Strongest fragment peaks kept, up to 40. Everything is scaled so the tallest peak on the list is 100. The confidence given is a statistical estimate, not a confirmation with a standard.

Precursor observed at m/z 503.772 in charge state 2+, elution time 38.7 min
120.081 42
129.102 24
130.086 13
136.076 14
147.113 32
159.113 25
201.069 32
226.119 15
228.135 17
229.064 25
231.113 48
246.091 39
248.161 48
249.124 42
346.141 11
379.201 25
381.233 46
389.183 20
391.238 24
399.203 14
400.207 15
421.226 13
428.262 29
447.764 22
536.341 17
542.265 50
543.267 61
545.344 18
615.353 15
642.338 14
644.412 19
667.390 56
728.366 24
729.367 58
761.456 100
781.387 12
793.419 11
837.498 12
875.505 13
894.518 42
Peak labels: 147.113 y1 | 536.341 y4 | 761.456 y6 | 381.233 y6(2+) | 875.505 y7 | 246.091 b2 | 129.102 y1-H2O | 130.086 y1-NH3 | 229.064 b2-NH3 | 389.183 internal-PQY | 615.353 internal-PQYLI | 136.076 imm(Y)
Leading candidate: MNPQYLIK
Match confidence: high
Molecular formula: C46H75N11O12S
Explained intensity: 31%
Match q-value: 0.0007
Measured neutral mass: 1005.529 Da

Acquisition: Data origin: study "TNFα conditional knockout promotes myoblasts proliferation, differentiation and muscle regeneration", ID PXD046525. The analysed material came from Mus musculus. The peptides result from digestion with trypsin. Setup: Orbitrap Exploris 480, HCD.